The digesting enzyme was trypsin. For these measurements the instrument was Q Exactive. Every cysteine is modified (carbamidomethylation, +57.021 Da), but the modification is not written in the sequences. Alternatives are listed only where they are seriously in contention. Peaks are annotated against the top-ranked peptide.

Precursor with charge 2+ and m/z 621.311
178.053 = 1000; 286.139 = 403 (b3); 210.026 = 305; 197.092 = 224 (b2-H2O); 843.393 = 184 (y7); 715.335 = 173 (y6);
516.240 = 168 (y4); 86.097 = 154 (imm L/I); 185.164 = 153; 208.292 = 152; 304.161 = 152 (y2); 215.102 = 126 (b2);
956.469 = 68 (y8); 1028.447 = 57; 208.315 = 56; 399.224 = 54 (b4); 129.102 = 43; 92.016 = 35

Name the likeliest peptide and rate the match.
(+42.01)-TAAIQAQPDER - almost certain, 99%

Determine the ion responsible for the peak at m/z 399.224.
The ion at m/z 399.224 is b4, corresponding to the first 4 residues (TAAI), charge 1+.

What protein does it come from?
Xylose transport system permease protein XylH (RAM_09570, A0A9R0U779), residues 2 to 12.

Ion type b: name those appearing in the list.
b2, b3 and b4.